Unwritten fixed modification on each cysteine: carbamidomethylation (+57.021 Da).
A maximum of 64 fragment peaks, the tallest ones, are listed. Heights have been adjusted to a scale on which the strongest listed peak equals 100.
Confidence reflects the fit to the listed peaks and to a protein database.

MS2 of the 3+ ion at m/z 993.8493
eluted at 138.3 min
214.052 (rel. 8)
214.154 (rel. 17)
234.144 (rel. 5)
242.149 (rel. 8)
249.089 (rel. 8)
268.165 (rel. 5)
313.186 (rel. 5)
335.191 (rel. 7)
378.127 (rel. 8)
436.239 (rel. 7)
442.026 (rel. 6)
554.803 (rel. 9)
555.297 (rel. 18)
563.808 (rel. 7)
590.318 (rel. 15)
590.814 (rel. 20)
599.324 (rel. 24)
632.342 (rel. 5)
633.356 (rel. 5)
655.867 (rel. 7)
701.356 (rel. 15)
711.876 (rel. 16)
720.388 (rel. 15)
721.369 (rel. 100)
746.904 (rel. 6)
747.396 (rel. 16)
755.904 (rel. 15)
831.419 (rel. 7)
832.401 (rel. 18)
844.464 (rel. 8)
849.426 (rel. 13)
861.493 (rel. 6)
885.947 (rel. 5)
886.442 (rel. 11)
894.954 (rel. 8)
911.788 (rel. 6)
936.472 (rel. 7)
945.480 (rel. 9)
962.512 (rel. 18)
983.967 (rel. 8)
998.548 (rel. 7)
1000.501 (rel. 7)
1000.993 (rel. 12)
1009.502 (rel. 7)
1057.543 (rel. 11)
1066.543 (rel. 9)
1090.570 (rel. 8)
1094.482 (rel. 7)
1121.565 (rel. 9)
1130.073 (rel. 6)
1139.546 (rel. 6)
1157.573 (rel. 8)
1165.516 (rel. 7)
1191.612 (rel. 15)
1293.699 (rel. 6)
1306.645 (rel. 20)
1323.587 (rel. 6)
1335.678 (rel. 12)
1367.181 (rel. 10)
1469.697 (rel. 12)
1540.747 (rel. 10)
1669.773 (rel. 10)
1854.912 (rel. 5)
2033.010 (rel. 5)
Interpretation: QIAAHNILHQAIEAYDTQLQPSTTTSK
ID confidence: probable
Molecular formula: C129H207N37O44; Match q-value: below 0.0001; Protein match: Envoplakin-like (LOC115575925, A0A671U1Y1); Protein positions: 156-182; Species: Sparus aurata; Measured neutral mass: 2978.526 Da; Stretches of unproven order: Q1-I2, A4-L8, P21-T23, S26-K27
Peak labels:
214.052 (rel. 8) unknown
214.154 (rel. 17) a2
234.144 (rel. 5) y2
242.149 (rel. 8) b2
249.089 (rel. 8) unknown
268.165 (rel. 5) unknown
313.186 (rel. 5) b3
335.191 (rel. 7) y3
378.127 (rel. 8) unknown
436.239 (rel. 7) y4
442.026 (rel. 6) unknown
554.803 (rel. 9) b10-18^2
555.297 (rel. 18) b10-17^2
563.808 (rel. 7) b10^2
590.318 (rel. 15) b11-18^2
590.814 (rel. 20) b11-17^2
599.324 (rel. 24) b11^2
632.342 (rel. 5) unknown
633.356 (rel. 5) unknown
655.867 (rel. 7) b12^2
701.356 (rel. 15) unknown
711.876 (rel. 16) b13-17^2
720.388 (rel. 15) b13^2
721.369 (rel. 100) y7
746.904 (rel. 6) b14-18^2
747.396 (rel. 16) b14-17^2
755.904 (rel. 15) b14^2
831.419 (rel. 7) y8-18
832.401 (rel. 18) y8-17
844.464 (rel. 8) b8-17
849.426 (rel. 13) y8
861.493 (rel. 6) b8
885.947 (rel. 5) b16-18^2
886.442 (rel. 11) b16-17^2
894.954 (rel. 8) b16^2
911.788 (rel. 6) unknown
936.472 (rel. 7) b17-18^2
945.480 (rel. 9) b17^2
962.512 (rel. 18) y9
983.967 (rel. 8) unknown
998.548 (rel. 7) b9
1000.501 (rel. 7) b18-18^2
1000.993 (rel. 12) b18-17^2
1009.502 (rel. 7) b18^2
1057.543 (rel. 11) unknown
1066.543 (rel. 9) unknown
1090.570 (rel. 8) y10
1094.482 (rel. 7) unknown
1121.565 (rel. 9) b20-17^2
1130.073 (rel. 6) b20^2
1139.546 (rel. 6) unknown
1157.573 (rel. 8) unknown
1165.516 (rel. 7) unknown
1191.612 (rel. 15) y11
1293.699 (rel. 6) b12-17
1306.645 (rel. 20) y12
1323.587 (rel. 6) unknown
1335.678 (rel. 12) unknown
1367.181 (rel. 10) unknown
1469.697 (rel. 12) y13
1540.747 (rel. 10) y14
1669.773 (rel. 10) y15
1854.912 (rel. 5) unknown
2033.010 (rel. 5) unknown

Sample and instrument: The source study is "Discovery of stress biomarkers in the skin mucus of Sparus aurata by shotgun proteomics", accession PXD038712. Derived from Sparus aurata. The sample: material: skin mucus; treatment: hypoxia. Peptides were produced with trypsin as the protease. Instrument = Q Exactive.